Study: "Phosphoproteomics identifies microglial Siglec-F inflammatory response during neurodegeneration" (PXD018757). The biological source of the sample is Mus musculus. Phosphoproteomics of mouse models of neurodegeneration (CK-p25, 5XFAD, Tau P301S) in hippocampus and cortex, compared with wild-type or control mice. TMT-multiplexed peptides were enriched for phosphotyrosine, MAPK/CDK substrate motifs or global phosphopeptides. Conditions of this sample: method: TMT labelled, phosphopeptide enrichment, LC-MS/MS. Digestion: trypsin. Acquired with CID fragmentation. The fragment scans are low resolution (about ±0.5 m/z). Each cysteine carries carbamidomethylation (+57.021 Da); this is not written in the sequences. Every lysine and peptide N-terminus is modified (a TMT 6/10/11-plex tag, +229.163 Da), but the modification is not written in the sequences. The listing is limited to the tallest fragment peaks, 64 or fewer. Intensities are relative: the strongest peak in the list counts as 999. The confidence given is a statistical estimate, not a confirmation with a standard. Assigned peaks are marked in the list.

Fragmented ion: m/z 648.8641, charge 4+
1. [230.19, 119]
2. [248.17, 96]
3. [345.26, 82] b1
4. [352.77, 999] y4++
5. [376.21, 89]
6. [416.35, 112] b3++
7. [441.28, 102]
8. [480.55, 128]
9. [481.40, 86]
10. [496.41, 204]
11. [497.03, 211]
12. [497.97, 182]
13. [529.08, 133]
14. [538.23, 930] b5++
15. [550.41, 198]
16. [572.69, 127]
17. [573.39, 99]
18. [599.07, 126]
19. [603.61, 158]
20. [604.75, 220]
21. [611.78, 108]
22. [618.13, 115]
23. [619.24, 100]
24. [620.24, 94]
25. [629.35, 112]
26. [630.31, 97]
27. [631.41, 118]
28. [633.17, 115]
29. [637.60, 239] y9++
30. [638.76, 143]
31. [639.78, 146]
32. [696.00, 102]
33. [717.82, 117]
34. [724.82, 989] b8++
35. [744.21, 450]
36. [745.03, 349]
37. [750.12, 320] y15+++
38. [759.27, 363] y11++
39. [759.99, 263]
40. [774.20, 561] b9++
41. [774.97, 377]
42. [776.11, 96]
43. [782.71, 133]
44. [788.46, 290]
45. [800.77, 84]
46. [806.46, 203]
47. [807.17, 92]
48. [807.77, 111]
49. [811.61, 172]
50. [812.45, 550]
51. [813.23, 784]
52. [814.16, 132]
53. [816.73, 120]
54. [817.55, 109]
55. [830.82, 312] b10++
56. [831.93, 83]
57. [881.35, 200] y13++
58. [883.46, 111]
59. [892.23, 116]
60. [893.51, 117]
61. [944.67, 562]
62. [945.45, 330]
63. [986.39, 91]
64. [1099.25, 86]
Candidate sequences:
* DKEEDMLEVLLDATKR (prob. 99%)
Molecular formula: C104[13C]12H197N24[15N]3O36S
Intensity explained: 35%
Bond coverage: 8 of 15
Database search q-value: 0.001
Protein match: Tenascin-R (Tnr, Q8BYI9)
Residues: 812-827
Observed mass: 2591.427 Da
Stretches of unproven order: K2-E3, E4-D5, M6-L7, L11-D12, A13-R16